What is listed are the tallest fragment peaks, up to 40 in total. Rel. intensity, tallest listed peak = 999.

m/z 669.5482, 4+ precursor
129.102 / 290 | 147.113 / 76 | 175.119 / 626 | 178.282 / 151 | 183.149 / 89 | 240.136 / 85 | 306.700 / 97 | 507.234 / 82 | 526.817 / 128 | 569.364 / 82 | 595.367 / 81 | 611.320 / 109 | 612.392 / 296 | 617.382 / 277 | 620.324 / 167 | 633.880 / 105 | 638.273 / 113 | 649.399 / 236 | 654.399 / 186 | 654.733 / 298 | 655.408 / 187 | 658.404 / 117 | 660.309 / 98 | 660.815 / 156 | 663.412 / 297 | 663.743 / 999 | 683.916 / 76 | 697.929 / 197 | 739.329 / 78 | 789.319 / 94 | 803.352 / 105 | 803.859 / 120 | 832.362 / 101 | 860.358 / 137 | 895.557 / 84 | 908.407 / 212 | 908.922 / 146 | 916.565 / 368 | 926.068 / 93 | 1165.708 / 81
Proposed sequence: RC[Carbamidomethyl]PSC[Carbamidomethyl]QAPIEKNEGC[Carbamidomethyl]LHMTC[Carbamidomethyl]AR
Match confidence: 90%
Mods: carbamidomethylation on C2, carbamidomethylation on C5, carbamidomethylation on C15 and carbamidomethylation on C20
Molecular formula: C105H175N37O35S5
Precursor error: -0.7 ppm
Share of listed intensity explained: 20%
Cleavages seen: 6 of 21
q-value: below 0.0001
Protein match: Cullin-9 (Cul9, Q80TT8)
Residues: 2239-2260
Observed mass: 2674.164 Da
Stretches of unproven order: R1-Q6, P8-I9, E10-H17, T19-A21
Peak assignments: 175.119 (y1+); 507.234 (y4+); 638.273 (y5+); 789.319 (b6+); 803.352 (y13++); 803.859 (y13++ iso1); 860.358 (b7+); 908.407 (y15++)

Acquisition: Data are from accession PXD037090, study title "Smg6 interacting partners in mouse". The sample was prepared from Mus musculus. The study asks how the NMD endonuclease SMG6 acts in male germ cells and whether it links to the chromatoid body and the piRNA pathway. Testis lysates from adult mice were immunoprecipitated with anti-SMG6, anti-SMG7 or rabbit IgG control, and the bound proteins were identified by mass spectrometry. Sample conditions: material: chromatoid body from testis; genotype: control (Smg6 floxed, Ngn3-Cre negative); extract: DDX4 immunoprecipitation (chromatoid body isolation). The proteins had been digested by trypsin. Peptides were fragmented with HCD and the spectra were recorded on LTQ Orbitrap Elite.